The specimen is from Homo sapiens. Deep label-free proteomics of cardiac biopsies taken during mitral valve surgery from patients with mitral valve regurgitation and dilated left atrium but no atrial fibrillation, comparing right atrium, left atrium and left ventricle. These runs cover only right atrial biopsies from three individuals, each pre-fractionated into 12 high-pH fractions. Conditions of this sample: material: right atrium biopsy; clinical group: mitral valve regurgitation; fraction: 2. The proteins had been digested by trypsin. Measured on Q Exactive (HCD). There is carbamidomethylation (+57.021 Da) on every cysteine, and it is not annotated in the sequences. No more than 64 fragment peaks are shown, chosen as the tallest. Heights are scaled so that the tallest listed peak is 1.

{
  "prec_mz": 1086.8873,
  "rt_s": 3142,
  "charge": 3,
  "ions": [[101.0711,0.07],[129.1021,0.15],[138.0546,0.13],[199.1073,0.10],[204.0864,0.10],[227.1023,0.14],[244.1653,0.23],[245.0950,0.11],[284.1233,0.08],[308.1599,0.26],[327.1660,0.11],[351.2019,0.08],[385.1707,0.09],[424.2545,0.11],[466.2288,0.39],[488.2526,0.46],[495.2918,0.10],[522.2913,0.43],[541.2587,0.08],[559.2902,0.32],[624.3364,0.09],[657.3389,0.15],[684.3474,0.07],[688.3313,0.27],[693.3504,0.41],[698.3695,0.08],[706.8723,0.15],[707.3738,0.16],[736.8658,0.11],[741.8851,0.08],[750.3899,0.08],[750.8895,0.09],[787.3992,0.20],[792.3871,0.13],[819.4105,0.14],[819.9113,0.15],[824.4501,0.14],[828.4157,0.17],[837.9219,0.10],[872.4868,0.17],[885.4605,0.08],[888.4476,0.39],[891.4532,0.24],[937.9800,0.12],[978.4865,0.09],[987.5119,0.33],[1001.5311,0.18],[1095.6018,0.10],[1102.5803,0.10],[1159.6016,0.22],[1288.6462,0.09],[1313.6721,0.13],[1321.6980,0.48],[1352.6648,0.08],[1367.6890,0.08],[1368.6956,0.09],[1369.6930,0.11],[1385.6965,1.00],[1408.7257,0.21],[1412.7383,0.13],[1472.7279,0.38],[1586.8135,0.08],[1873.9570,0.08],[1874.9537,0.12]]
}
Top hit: unknown
Observed mass: 3257.640 Da